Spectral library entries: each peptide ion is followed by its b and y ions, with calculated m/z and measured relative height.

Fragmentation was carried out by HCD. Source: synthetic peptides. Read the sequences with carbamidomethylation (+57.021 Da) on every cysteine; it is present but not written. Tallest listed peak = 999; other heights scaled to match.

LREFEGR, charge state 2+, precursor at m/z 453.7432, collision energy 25
175.119	100	y1
232.140	999	y2
270.192	80	b2
397.201	80	y6++
399.235	60	b3
508.251	130	y4
546.303	30	b4
637.294	440	y5
675.346	969	b5
732.367	160	b6

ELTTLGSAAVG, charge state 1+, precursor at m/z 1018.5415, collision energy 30
243.134	735	b2
344.182	705	b3
445.229	911	b4
558.313	705	b5
773.404	911	b8
844.441	999	b9

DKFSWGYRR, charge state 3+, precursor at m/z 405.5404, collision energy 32
175.119	90	y1
244.129	30	b2
276.156	20	y4++
369.196	70	y5++
391.198	20	b3
412.712	360	y6++
486.246	999	y7++
550.293	20	y8++
551.305	30	y4
824.416	10	y6

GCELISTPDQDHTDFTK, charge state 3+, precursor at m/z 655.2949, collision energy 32
147.113	90	y1
218.059	480	b2
248.160	80	y2
347.102	430	b3
395.229	110	y3
432.198	70	y7++
460.186	160	b4
496.228	40	y8++
510.256	40	y4
553.741	60	y9++
573.270	20	b5
602.267	999	y10++
611.304	70	y5
652.791	200	y11++
696.307	140	y12++
748.362	110	y6
752.849	80	y13++
863.389	70	y7
973.430	10	b9
991.448	50	y8
1106.475	60	y9
1203.528	320	y10
1304.575	30	y11
1391.607	70	y12

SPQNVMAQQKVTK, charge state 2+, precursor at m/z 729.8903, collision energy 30
147.113	120	y1
185.092	160	b2
248.160	380	y2
313.151	150	b3
347.229	170	y3
427.194	340	b4
475.324	130	y4
526.262	539	b5
603.382	70	y5
606.314	90	b11++
637.848	190	y11++
657.302	50	b6
686.374	569	y12++
728.340	50	b7
731.441	150	y6
802.478	460	y7
856.398	60	b8
933.519	999	y8
984.457	60	b9
1032.587	300	y9
1146.630	450	y10
1211.620	170	b11
1274.688	160	y11